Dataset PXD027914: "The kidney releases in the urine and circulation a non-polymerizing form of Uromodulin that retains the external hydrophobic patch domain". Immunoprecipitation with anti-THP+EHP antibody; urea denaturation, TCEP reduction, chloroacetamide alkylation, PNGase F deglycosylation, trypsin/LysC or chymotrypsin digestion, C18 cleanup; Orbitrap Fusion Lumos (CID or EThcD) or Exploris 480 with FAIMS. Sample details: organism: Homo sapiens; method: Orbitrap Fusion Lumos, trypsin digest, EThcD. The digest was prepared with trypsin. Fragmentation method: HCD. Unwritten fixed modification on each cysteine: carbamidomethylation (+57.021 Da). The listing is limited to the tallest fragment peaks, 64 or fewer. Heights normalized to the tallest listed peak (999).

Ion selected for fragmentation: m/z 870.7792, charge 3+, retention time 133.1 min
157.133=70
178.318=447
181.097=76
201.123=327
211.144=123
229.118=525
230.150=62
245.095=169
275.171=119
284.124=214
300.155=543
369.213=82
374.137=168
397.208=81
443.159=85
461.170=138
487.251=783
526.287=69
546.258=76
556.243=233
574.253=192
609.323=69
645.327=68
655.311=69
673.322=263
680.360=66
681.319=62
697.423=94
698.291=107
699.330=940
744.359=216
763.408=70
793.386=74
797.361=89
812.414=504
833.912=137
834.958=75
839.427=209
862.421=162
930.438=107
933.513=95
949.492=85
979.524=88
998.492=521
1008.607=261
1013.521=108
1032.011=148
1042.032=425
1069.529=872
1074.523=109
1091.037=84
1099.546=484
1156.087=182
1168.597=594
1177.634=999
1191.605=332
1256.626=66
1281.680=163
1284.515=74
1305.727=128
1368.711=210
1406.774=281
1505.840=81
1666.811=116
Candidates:
1. VEALDGGANDYVTKPFGIQEFLAR 0.99
Molecular formula: C118H180N30O37 | Theoretical neutral mass: 2609.3126 Da | Error: +1.2 ppm | Intensity explained: 33% | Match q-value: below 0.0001 | Residues the ladder does not order: V1-E2, G7-A8, N9-D10, P15-F16, G17-I18, Q19-R24
Identified fragments:
mz,ion
763.408,y6
933.513,y8
1177.634,y10
1305.727,y11
1406.774,y12
1505.840,y13
834.958,y14^2
949.492,y16^2
1013.521,y18^2
1042.032,y19^2
1099.546,y20^2
1156.087,y21^2
1191.605,y22^2
229.118,b2
300.155,b3
1091.037,y20-NH3^2
201.123,a2
Looks chimeric with: M(+15.99)PESLVAWLPDPDGAK (2+), giving b2 245.095, y3 275.171, b3 374.137, b4 461.170, y5 487.251, b5 574.253, b6 673.322, y7 699.330, b7 744.359, y8 812.414, b8 930.438, y9 998.492, y10 1069.529, y11 1168.597, y12 1281.680, y13 1368.711